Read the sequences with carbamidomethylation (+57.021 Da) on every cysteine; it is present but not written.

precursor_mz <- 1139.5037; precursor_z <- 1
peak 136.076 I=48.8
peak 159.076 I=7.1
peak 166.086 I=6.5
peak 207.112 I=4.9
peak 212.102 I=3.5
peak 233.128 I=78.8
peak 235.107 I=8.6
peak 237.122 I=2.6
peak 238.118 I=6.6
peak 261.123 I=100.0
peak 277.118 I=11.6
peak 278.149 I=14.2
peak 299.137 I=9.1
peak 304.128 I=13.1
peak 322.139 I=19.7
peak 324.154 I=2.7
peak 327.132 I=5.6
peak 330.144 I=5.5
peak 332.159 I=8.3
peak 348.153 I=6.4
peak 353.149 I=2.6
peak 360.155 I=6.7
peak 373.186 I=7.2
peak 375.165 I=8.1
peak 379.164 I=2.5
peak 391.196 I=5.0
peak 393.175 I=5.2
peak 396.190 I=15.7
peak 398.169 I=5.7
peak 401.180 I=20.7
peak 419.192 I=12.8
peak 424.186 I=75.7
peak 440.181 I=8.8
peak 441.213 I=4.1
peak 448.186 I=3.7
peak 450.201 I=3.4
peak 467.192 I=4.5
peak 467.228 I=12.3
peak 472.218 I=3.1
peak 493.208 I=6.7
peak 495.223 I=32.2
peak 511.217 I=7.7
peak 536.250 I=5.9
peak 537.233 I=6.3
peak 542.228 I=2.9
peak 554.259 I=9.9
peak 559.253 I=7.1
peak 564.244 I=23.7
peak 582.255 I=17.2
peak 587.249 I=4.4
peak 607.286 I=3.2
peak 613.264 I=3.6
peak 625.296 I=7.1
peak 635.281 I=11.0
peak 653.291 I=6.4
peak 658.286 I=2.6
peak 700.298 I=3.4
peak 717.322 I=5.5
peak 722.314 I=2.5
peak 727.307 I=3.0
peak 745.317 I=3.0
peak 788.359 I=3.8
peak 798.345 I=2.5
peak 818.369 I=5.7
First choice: SAYPYYASAF
Est. probability: 0.99
Modified residues: none; Monoisotopic mass: 1138.4971 Da; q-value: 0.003; Protein match: Dolichyl-diphosphooligosaccharide--protein glycosyltransferase 48 kDa subunit (DDOST, P39656); Position in protein: 424-433; Measured neutral mass: 1138.496 Da; Residues the ladder does not order: S1-A2
Fragment assignments: 136.08: immonium Y; 159.08: b2; 166.09: y1; 237.12: y2; 322.14: b3; 324.15: y3; 332.16: internal AYP; 391.20: a4; 393.18: internal YASA; 398.17: internal YYA; 419.19: b4; 424.19: internal YPY; 495.22: internal AYPY; 554.26: a5; 564.24: b5-H2O; 582.26: b5; 587.25: internal YPYY; 653.29: internal PYYASA; 717.32: a6; 727.31: b6-H2O; 745.32: b6; 798.35: b7-H2O; 818.37: y7

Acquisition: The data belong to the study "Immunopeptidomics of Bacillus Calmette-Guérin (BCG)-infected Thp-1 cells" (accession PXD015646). The sample: organism: Homo sapiens infected with Mycobacterium bovis BCG; strain: THP-1; material: macrophage-like cells (PMA-differentiated); treatment: infection with BCG-GFP; extract: HLA class I-bound peptides (W6/32 immunoprecipitation); fraction: pooled odd HPLC fractions. The samples were not digested with a protease. The instrument used was Orbitrap Fusion Lumos.